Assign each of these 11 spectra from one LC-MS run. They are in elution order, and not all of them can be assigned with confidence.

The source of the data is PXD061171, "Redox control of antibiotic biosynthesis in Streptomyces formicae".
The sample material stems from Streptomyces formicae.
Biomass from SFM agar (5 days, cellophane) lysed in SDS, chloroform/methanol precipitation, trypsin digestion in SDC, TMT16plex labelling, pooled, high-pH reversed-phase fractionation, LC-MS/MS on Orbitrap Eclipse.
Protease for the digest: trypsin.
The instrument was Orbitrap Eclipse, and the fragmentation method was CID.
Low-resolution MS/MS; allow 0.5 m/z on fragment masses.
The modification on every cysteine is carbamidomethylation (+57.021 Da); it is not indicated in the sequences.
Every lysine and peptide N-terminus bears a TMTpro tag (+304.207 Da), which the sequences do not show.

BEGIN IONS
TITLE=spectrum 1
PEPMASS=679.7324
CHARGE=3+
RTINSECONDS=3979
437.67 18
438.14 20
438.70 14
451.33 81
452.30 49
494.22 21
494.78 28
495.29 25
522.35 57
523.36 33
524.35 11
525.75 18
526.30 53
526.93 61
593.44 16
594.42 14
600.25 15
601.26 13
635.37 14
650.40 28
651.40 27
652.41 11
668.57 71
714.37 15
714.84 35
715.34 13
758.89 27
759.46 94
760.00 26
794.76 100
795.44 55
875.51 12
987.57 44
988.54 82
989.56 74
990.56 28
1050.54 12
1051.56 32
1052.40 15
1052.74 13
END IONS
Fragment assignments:
451.33  y1 +K
522.35  y2 +A
650.40  y4 +GA
1050.54  y8
526.30  y8++
987.57  b7
494.78  b7++
758.89  b13++
593.44  y3 or b9++
Top hit: AAAENIIPTTTGAAK, 90%

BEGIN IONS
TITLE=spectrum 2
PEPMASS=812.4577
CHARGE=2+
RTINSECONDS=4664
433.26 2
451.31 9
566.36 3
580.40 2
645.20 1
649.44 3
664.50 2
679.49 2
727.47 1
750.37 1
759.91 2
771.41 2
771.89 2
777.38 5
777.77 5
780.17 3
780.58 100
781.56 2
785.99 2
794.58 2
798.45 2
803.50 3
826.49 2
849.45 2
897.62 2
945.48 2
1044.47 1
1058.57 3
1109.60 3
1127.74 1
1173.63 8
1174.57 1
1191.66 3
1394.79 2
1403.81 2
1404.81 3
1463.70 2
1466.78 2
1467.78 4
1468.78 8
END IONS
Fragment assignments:
451.31  y1 +K
566.36  y2 +D
679.49  y3 +I
826.49  y4 +F
897.62  y5 +A
1191.66  y7 +FM[+15.9949]
433.26  b1 +Q
580.40  b2 +F
798.45  b4 +M[+15.9949]A
945.48  b5 +F
1058.57  b6 +I
780.58  b4-H2O
803.50  precursor-H2O++
781.56  b4-H2O M+1
Top hit: QFM[+15.9949]AFIDK, 99%

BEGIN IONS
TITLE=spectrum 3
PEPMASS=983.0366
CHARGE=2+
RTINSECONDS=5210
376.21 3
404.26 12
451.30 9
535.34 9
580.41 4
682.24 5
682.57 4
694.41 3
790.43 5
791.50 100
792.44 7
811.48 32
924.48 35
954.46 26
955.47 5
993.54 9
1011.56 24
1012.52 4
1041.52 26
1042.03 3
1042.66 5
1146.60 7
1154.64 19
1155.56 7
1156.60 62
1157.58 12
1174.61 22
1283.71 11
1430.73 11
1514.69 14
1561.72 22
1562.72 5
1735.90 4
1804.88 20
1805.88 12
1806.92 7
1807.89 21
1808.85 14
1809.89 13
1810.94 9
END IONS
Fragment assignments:
451.30  y1 +K
580.41  y2 +E
694.41  y3 +N
791.50  y4 +P
954.46  y5 +Y
1041.52  y6 +S
1154.64  y7 +L
1283.71  y8 +E
1430.73  y9 +F
1561.72  y10 +M
404.26  b1 +V
535.34  b2 +M
682.24  b3 +F
811.48  b4 +E
924.48  b5 +L
1011.56  b6 +S
1174.61  b7 +Y
1514.69  b10 +PNE
993.54  b6-H2O
1156.60  b7-H2O
376.21  a1
1146.60  a7
792.44  y4 M+1
955.47  y5 M+1
1012.52  b6 M+1
1155.56  y7 M+1
1157.58  b7-H2O M+1
1562.72  y10 M+1
Top hit: VMFELSYPNEK, 99%

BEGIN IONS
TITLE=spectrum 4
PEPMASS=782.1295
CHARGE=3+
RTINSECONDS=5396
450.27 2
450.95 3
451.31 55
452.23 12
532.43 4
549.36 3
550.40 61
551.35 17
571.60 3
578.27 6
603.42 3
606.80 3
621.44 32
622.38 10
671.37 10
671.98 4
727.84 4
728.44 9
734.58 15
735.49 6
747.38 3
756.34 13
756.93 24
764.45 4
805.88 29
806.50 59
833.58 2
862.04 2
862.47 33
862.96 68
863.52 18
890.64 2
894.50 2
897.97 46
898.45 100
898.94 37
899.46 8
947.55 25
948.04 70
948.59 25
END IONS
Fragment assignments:
451.31  y1 +K
550.40  y2 +V
621.44  y3 +A
734.58  y4 +L
833.58  y5 +V
890.64  y6 +G
578.27  b3 +SGE
606.80  b9++
671.37  b10++ +E
727.84  b11++ +L
756.34  b12++ +G
805.88  b13++ +V
862.96  b14++ +L
898.45  b15++ +A
947.55  b16++ +V
532.43  y2-H2O
603.42  y3-H2O
747.38  b12-H2O++
452.23  y1 M+1
551.35  y2 M+1
622.38  y3 M+1
735.49  y4 M+1
Top hit: SGEPPQQLAELGVLAVK, 99%

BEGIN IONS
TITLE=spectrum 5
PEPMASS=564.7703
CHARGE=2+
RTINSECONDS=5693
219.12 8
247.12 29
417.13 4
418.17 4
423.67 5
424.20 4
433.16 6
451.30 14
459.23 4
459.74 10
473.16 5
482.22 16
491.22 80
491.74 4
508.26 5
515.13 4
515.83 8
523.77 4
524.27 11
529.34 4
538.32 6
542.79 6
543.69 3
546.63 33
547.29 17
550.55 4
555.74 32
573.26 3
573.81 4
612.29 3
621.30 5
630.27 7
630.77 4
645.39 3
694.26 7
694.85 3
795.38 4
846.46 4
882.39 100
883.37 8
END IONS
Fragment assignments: none made
Top hit: no peptide assigned

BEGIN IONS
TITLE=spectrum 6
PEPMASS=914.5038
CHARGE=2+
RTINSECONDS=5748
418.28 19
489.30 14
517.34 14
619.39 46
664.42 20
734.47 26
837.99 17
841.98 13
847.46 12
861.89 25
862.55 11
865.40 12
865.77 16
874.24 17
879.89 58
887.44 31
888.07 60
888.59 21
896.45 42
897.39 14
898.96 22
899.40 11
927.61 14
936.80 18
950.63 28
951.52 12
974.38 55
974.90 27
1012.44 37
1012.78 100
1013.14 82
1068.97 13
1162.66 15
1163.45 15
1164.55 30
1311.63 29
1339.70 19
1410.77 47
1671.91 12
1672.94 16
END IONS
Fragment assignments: none made
Top hit: none found

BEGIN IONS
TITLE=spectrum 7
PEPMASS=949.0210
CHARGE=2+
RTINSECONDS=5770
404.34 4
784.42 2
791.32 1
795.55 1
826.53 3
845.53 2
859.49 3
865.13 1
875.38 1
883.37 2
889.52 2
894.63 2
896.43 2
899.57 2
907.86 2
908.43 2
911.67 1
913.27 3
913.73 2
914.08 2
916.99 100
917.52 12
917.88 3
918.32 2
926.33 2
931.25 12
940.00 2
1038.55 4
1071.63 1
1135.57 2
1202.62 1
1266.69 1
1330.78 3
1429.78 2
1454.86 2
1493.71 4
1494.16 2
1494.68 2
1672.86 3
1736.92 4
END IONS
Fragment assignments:
859.49  y9
1330.78  y14
1493.71  y15 +Y
404.34  b1 +V
826.53  b5
1038.55  b7 +LV
1454.86  b11
Top hit: VYGAMLVGM[+15.9949]LVGGGPR, 90%

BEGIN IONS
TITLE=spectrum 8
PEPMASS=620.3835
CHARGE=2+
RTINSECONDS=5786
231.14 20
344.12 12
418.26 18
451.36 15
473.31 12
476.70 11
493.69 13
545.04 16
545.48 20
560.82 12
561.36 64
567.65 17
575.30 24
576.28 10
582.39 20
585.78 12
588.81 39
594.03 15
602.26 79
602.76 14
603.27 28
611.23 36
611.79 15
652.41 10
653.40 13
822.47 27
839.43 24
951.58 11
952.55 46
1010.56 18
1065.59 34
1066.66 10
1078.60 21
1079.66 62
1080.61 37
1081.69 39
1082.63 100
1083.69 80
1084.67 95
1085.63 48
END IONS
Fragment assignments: none made
Top hit: no reliable match

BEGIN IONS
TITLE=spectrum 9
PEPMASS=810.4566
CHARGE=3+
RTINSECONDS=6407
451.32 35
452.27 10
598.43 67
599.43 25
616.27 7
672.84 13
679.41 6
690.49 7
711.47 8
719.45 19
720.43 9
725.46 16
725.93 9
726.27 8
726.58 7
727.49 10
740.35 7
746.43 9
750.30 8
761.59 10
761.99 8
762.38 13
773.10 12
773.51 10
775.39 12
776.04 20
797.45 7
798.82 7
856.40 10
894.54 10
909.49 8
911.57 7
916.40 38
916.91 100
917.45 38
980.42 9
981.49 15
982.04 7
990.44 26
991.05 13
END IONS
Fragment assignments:
451.32  y1 +K
598.43  y2 +F
711.47  y3 +L
856.40  y12++
719.45  b4
672.84  b9++
916.91  b14++
990.44  b15++ +F
452.27  y1 M+1
599.43  y2 M+1
720.43  b4 M+1
Top hit: LAETPPPFWFGGNLFK, 65%

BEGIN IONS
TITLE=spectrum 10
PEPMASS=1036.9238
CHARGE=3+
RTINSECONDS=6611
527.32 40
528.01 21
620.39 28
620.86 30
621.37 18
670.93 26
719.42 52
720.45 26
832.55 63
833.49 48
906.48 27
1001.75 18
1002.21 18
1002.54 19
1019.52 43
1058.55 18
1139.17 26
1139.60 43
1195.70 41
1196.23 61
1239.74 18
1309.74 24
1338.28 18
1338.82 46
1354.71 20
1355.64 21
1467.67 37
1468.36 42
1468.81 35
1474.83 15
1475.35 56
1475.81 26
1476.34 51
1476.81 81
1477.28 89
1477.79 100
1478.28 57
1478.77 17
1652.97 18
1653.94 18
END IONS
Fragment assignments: none made
Top hit: not identified

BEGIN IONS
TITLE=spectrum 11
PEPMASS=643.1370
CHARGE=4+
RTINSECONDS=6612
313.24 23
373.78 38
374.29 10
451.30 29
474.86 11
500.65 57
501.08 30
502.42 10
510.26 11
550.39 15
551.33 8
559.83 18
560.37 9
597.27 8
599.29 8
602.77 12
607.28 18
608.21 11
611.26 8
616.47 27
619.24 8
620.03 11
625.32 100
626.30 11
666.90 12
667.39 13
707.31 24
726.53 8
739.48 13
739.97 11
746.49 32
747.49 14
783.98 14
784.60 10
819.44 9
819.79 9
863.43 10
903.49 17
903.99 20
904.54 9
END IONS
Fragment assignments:
451.30  y1 +K
550.39  y2 +V
746.49  y4 +PV
373.78  y4++
619.24  y9++
726.53  y11++ +LT
616.47  b9++
666.90  b10++ +T
783.98  b12++ +YA
819.79  b13++ +A
739.48  b11-H2O++
863.43  b14++ or a5
747.49  y4 M+1
Top hit: TLLQMGAVLTYAASVPVVK, 90%